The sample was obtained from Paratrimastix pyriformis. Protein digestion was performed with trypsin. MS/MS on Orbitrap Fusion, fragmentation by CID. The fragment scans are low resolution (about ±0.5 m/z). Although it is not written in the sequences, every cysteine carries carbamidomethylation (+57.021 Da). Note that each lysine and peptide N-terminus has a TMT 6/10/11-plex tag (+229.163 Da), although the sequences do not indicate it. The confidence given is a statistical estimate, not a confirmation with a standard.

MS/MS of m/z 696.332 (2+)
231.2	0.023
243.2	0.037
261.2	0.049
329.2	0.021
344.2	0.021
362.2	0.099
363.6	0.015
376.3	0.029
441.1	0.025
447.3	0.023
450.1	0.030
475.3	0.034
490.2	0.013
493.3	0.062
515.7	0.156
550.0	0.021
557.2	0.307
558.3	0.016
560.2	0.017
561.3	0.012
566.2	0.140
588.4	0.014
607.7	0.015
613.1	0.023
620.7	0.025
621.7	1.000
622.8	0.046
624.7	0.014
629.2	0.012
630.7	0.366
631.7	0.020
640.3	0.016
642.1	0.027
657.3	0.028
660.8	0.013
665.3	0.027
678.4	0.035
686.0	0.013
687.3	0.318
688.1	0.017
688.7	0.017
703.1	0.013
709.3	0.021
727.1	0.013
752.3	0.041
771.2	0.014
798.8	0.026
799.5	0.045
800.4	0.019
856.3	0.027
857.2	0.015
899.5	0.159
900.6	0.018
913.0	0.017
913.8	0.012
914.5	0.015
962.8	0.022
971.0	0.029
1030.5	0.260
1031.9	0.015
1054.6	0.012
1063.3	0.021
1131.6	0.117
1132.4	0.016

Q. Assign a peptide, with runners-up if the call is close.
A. {"FCQSFMTEL": 0.99}

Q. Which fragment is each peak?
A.
| m/z | ion |
|---|---|
| 243.2 | y2-H2O |
| 261.2 | y2 |
| 344.2 | y3-H2O |
| 362.2 | y3 |
| 475.3 | y4-H2O |
| 493.3 | y4 |
| 665.3 | b3 |
| 687.3 | precursor-H2O 2+ |
| 709.3 | y6-H2O |
| 752.3 | b4 |
| 899.5 | b5 |
| 900.6 | b5 iso1 |
| 1030.5 | b6 |
| 1131.6 | b7 |
| 1132.4 | b7 iso1 |

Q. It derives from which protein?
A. Glutamate dehydrogenase (PAPYR_6291, A0ABQ8UHX7), residues 144 to 152 (shared; other genes: 1).